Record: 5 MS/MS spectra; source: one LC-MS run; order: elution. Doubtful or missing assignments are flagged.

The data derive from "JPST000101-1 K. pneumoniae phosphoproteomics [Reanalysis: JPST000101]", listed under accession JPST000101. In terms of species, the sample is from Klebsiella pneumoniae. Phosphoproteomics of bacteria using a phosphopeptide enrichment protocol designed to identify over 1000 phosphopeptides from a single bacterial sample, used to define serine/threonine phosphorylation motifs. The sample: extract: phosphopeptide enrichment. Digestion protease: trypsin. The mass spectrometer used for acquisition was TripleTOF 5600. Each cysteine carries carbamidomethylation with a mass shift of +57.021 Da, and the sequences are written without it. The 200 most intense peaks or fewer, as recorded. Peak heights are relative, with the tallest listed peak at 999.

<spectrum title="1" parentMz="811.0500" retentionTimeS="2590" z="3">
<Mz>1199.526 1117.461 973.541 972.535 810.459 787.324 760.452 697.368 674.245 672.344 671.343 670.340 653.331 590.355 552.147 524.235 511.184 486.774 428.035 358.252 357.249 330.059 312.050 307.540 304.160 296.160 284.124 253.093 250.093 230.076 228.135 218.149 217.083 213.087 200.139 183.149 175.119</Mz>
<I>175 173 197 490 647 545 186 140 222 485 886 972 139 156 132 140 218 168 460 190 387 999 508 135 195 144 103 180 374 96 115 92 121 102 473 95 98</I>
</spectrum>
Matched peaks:
ion	m/z
y5	590.355
y7	760.452
y9	972.535
y9 2+	486.774
b2	253.093
b4	511.184
b5	674.245
b6	787.324
b9	1117.461
y3-NH3	357.249
internal PDA	284.124
y3-NH3 iso1	358.252
y9 iso1	973.541
Peptide matches:
#1 HDEEYLTDNINDPDAVSEVKK, 0.90
Monoisotopic mass: 2430.1187 Da
Matched intensity: 29%
Cleavages seen: 8 of 20

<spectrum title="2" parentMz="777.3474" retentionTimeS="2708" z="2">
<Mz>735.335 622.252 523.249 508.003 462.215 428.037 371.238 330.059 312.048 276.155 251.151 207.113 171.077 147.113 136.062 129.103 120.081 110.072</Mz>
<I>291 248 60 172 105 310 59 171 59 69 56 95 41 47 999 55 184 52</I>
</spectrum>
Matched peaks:
ion	m/z
y1	147.113
y2	276.155
y4	462.215
y5	622.252
y6	735.335
y1-H2O	129.103
immonium F	120.081
Peptide matches:
#1 GASFDNNIICADEK, 0.90
Monoisotopic mass: 1552.6828 Da
Matched intensity: 33%
Cleavages seen: 5 of 13

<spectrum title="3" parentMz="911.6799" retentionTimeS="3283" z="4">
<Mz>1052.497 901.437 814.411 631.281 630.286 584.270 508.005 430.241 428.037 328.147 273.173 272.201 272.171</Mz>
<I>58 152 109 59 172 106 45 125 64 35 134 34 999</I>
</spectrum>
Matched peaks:
ion	m/z
y2	272.171
y7	814.411
y8	901.437
b3	328.147
b6	584.270
b10	1052.497
y2 iso1	273.173
Peptide matches:
#1 TPEGQAPEEIITEQHDDVEAVEPEVSAEQVDPR, 0.60

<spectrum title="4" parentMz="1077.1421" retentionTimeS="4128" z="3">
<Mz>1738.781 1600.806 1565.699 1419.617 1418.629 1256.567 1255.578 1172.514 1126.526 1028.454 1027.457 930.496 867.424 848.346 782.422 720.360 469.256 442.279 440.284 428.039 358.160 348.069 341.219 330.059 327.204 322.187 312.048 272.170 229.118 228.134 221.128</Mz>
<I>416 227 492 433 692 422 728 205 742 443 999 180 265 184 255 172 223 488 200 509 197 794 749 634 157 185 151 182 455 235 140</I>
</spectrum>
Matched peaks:
ion	m/z
y2	322.187
y3	469.256
y5	720.360
y6	867.424
y8	1126.526
y9	1255.578
y10	1418.629
y11	1565.699
b2	229.118
b3	358.160
b10	1027.457
b11-H2O	1172.514
internal LGG	228.134
b10 iso1	1028.454
Peptide matches:
#1 DLELGGHM(+15.99)ASYQSSATFYEVCFNHFFR, 0.90
Monoisotopic mass: 3228.4070 Da
Matched intensity: 50%
Cleavages seen: 11 of 26

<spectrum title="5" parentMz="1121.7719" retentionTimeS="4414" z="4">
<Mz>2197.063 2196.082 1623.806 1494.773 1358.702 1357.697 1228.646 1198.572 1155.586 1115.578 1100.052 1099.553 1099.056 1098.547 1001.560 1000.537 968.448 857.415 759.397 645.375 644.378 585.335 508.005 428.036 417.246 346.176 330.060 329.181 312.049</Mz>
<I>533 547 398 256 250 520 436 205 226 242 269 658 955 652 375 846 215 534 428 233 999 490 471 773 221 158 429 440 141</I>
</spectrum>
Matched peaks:
ion	m/z
y3	417.246
y5	644.378
y6	759.397
y8	1000.537
y9	1115.578
y10	1228.646
y11	1357.697
y12	1494.773
y13	1623.806
y18	2196.082
y18 2+	1098.547
b3	329.181
internal PFT	346.176
y5 iso1	645.375
y18 2+ iso1	1099.056
y18 2+ iso2	1099.553
y18 2+ iso3	1100.052
y11 iso1	1358.702
Peptide matches:
#1 IQSGGCAIHCQDCSISQLCIPFTLNEHELDQLDNIIER, 0.90
Monoisotopic mass: 4483.0665 Da
Matched intensity: 66%
Cleavages seen: 11 of 37